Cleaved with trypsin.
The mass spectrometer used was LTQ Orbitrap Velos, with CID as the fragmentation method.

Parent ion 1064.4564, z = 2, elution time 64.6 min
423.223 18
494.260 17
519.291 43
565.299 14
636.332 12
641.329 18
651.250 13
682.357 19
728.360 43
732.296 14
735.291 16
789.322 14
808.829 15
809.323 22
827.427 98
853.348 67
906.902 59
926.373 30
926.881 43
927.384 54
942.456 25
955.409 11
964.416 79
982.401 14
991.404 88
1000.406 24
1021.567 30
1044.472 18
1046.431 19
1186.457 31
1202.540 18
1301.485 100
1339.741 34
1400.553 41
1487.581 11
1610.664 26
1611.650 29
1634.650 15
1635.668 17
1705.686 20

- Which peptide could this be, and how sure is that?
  {"AEDRQ[Deamidated]MGHMEDVSFAFEK": "95%"}

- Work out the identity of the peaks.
  1301.485 b11, 827.427 y7, 991.404 b17++, 964.416 y16++, 853.348 b15++, 906.902 y15++, 927.384 b16++ isotope, 728.360 y6, 926.881 b16++, 1400.553 b12, 1186.457 b10, 926.373 b8, 942.456 y8, 809.323 b14-NH3++, 1705.686 b15, 1202.540 y10, 641.329 y5, 423.223 y3, 494.260 y4, 735.291 b13-H2O++, 808.829 b14-H2O++, 1634.650 b14, 732.296 b6, 789.322 b7, 982.401 b17-H2O++, 651.250 b11++, 955.409 y16-H2O++, 1487.581 b13

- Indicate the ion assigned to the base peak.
  m/z 1301.485 = b11; the first 11 residues (AEDRQMGHMED), charge 1+.

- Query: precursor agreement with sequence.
  theoretical_mz=1064.4591; error=-2.6 ppm.

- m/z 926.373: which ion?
  The peak at m/z 926.373 is the ion b8, which here means the first 8 residues (AEDRQMGH), charge 1+.